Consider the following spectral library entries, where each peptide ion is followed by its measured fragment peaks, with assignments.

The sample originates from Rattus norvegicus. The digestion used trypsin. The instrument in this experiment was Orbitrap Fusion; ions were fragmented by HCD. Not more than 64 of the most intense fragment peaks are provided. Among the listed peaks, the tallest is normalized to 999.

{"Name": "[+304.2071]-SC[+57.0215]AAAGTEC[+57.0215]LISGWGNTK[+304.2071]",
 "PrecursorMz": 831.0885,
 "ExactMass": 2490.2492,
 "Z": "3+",
 "Mz": [159.092, 173.500, 212.103, 230.170, 233.180, 244.108, 246.127, 270.108, 274.122, 290.080, 300.119, 305.214, 312.161, 339.130, 347.679, 376.288, 383.198, 388.288, 392.246, 404.283, 411.708, 426.775, 439.229, 451.320, 453.227, 462.232, 500.275, 503.350, 517.748, 526.261, 526.755, 540.825, 548.373, 552.259, 552.278, 552.367, 561.264, 589.357, 597.764, 621.425, 623.314, 634.373, 638.331, 663.894, 666.410, 694.351, 706.405, 723.431, 747.456, 765.388, 822.409, 837.499, 838.502, 852.543, 905.445, 909.510, 923.456, 966.531, 1052.498, 1053.564, 1121.520, 1166.652, 1212.528, 1325.613],
 "RelativeIntensity": [588, 239, 151, 223, 103, 119, 164, 100, 110, 103, 109, 315, 185, 94, 560, 92, 409, 112, 102, 170, 362, 246, 102, 897, 518, 315, 332, 100, 545, 120, 108, 107, 114, 453, 99, 377, 107, 122, 135, 108, 423, 114, 95, 98, 300, 999, 174, 808, 130, 885, 432, 128, 142, 90, 107, 174, 224, 227, 322, 283, 263, 100, 223, 140],
 "annotation": ["immonium W", "", "", "", "", "GW internal", "C[+57.0215]L-CO internal", "", "C[+57.0215]L internal", "EC[+57.0215] internal", "", "whole tag", "", "", "", "", "", "", "b1", "", "", "", "", "y1", "", "", "", "", "", "", "", "", "", "", "b2", "y2", "", "", "", "", "b3", "", "", "", "y3", "b4", "y4-NH3", "y4", "", "b5", "b6", "", "", "", "b7-H2O", "y5", "b7", "y6", "b8", "y7", "", "y8", "b9", "b10"]}
Assignment confidence: 0.99

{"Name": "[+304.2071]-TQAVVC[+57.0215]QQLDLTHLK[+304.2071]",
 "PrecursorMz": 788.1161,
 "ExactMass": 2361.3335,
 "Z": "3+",
 "Mz": [173.497, 173.502, 178.065, 197.129, 211.119, 223.155, 229.118, 230.170, 233.180, 239.114, 240.098, 251.150, 257.124, 260.106, 272.070, 289.097, 299.172, 303.183, 305.215, 306.123, 351.235, 352.198, 352.717, 357.177, 388.165, 388.288, 400.129, 401.759, 402.251, 406.262, 417.155, 451.320, 467.225, 468.209, 515.814, 534.321, 564.404, 572.357, 577.363, 604.355, 605.358, 610.325, 610.826, 628.239, 645.266, 676.431, 701.463, 704.426, 775.500, 802.510, 803.495, 872.516, 915.595, 935.531, 963.525, 1030.621, 1091.582, 1102.108, 1103.611, 1143.706, 1219.642, 1447.751, 1448.756, 1560.849],
 "RelativeIntensity": [66, 55, 90, 37, 33, 75, 33, 155, 55, 107, 51, 78, 84, 79, 37, 242, 41, 97, 124, 49, 260, 80, 172, 41, 52, 77, 61, 77, 97, 162, 145, 830, 67, 55, 47, 234, 740, 33, 72, 33, 737, 41, 46, 43, 63, 118, 445, 999, 44, 250, 674, 40, 93, 39, 142, 131, 97, 81, 44, 69, 65, 37, 49, 38],
 "annotation": ["", "", "", "", "TH-CO internal", "HL-CO internal", "LD internal", "", "", "TH internal", "", "HL internal", "QQ internal", "VC[+57.0215] internal", "", "C[+57.0215]Q internal", "QAV internal", "", "whole tag", "", "y3++", "LTH internal", "", "QLD internal", "VC[+57.0215]Q internal", "", "", "y4++", "", "b1", "C[+57.0215]QQ internal", "y1", "DLTH internal", "", "y6++", "b2", "y2", "y7++", "a3", "", "b3", "", "", "", "", "a4", "y3", "b4", "a5", "y4", "b5", "", "y5", "a6", "b6", "y6", "b7", "", "", "y7", "b8", "b10", "b10 isotope", "b11"]}
Assignment confidence: 0.99